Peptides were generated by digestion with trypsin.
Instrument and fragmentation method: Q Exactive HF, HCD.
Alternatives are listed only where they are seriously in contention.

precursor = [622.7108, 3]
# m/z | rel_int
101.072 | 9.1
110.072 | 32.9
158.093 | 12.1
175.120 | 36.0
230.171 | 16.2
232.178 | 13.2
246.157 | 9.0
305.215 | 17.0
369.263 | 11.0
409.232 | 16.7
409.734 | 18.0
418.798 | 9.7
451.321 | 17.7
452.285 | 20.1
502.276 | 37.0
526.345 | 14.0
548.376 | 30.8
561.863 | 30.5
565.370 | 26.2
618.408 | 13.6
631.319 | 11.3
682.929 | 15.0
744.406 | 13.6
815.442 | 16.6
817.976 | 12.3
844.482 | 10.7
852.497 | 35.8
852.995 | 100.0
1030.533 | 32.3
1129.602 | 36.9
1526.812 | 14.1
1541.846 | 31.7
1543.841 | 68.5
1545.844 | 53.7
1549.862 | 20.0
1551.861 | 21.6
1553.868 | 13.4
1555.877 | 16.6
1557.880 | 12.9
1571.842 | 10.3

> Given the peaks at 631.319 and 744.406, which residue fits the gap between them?
The observed gap, 113.087, agrees with the residue mass of leucine or isoleucine (L/I), 113.084.

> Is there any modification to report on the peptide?
Yes. Present: a TMTpro tag on the N-terminus and a TMTpro tag on K1.

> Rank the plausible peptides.
[TMTpro]-K[TMTpro]VSQALEQQAR
Certainty: 99%
Runners-up: n/a

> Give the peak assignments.
101.072 immonium Q, 158.093 y1-NH3, 175.120 y1, 246.157 y2, 305.215 cleaved tag, 369.263 b1++, 418.798 b2++, 502.276 y4, 526.345 b4++, 561.863 b5++, 618.408 b6++, 631.319 y5, 682.929 b7++, 744.406 y6, 815.442 y7, 1030.533 y9, 1129.602 y10

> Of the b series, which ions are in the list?
b1, b2, b4, b5, b6 and b7.